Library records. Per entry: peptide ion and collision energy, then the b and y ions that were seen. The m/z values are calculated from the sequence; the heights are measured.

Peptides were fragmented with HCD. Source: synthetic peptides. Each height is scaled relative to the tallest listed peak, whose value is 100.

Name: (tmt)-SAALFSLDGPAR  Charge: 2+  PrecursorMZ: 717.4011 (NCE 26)
-----
- 400.230 <100> [y4]
- 1034.572 <79> [b8]
- 572.361 <8> [b4]
- 719.429 <7> [b5]
- 862.442 <6> [y8]
- 459.276 <5> [b3]
- 1091.593 <5> [b9]
- 175.119 <4> [y1]
- 317.202 <4> [b1]
- 388.239 <4> [b2]
- 975.526 <4> [y9]
- 1117.600 <4> [y11]
- 715.373 <3> [y7]
- 806.461 <3> [b6]
- 919.545 <3> [b7]
- 1046.563 <3> [y10]
- 515.257 <2> [y5]
- 1259.683 <2> [b11]
-----

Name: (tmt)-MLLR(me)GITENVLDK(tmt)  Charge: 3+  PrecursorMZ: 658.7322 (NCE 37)
-----
- 376.276 <100> [y1]
- 604.387 <83> [y3]
- 246.155 <75> [y2^2+]
- 636.371 <61> [b9^2+]
- 491.303 <57> [y2]
- 799.961 <46> [b12^2+]
- 685.905 <42> [b10^2+]
- 579.349 <29> [b8^2+]
- 587.379 <19> [b3]
- 703.455 <18> [y4]
- 817.498 <18> [y5]
- 742.447 <14> [b11^2+]
- 474.295 <12> [b2]
- 807.493 <11> [y12^2+]
- 379.251 <9> [b4^2+]
- 946.541 <8> [y6]
- 1047.588 <7> [y7]
- 750.951 <6> [y11^2+]
- 1217.694 <6> [y9]
- 514.828 <5> [b7^2+]
- 1271.734 <5> [b9]
- 464.304 <4> [b6^2+]
- 1157.691 <4> [b8]
- 1160.672 <4> [y8]
- 1370.803 <4> [b10]
- 407.762 <3> [b5^2+]
- 1483.887 <3> [b11]
- 302.697 <2> [y3^2+]
- 524.298 <2> [y7^2+]
-----

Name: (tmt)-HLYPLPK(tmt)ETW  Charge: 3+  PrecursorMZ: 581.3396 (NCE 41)
-----
- 480.313 <100> [b2]
- 643.377 <87> [b3]
- 367.229 <85> [b1]
- 889.498 <53> [y5]
- 792.445 <9> [y4]
- 322.192 <8> [b3^2+]
- 205.097 <7> [y1]
- 240.660 <4> [b2^2+]
- 306.145 <3> [y2]
- 853.513 <3> [b5]
- 184.118 <2> [b1^2+]
- 370.718 <2> [b4^2+]
- 740.429 <2> [b4]
- 1002.582 <2> [y6]
- 1099.635 <2> [y7]
-----

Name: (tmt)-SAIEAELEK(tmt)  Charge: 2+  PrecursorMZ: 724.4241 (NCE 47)
-----
- 388.239 <100> [b2]
- 317.202 <79> [b1]
- 630.366 <45> [b4]
- 376.276 <38> [y1]
- 501.323 <33> [b3]
- 701.403 <20> [b5]
- 830.446 <17> [b6]
- 505.318 <15> [y2]
- 618.402 <11> [y3]
- 818.482 <5> [y5]
- 747.445 <3> [y4]
- 947.525 <3> [y6]
- 943.530 <2> [b7]
-----